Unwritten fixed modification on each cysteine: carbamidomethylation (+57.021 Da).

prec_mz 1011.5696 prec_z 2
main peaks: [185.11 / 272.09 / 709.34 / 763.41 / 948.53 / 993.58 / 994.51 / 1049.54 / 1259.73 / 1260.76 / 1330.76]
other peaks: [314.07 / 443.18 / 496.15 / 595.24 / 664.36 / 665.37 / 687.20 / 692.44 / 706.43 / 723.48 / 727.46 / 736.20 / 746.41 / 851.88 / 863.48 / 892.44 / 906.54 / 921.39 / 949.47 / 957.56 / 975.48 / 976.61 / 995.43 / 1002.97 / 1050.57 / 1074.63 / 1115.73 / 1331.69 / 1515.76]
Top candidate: no confident match
Neutral mass: 2021.125 Da

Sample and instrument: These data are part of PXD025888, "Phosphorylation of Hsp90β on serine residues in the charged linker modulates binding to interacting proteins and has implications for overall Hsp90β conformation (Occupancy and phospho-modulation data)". Organism(s): Homo sapiens. Measurements were performed with Orbitrap Fusion as the instrument. Low-resolution MS/MS; allow 0.5 m/z on fragment masses.